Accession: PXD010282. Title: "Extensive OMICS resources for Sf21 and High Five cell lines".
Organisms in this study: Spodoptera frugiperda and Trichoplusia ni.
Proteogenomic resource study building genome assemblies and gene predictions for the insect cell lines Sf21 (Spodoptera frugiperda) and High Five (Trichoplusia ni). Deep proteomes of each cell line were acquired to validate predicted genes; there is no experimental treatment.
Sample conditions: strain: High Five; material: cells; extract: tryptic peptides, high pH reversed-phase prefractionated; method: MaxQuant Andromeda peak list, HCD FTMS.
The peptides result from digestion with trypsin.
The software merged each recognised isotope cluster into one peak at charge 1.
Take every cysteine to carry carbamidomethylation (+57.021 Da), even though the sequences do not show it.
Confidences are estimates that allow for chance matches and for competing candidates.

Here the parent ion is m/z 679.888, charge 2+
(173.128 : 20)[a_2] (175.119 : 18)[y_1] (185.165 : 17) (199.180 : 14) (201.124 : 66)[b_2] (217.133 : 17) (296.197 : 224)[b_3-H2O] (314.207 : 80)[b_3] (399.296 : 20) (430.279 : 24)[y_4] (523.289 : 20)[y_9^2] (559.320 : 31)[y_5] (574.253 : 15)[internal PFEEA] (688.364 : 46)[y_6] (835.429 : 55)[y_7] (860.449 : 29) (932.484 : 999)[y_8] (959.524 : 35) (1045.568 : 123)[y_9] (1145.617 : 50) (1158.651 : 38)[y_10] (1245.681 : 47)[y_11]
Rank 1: ISILPFEEAIAR 99%
Modifications: none; Calculated mass: 1357.7606 Da; Cleavages seen: 9 of 11; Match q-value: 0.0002; Precursor neutral mass: 1357.761 Da; Order not fixed by the main ion series: A9-A11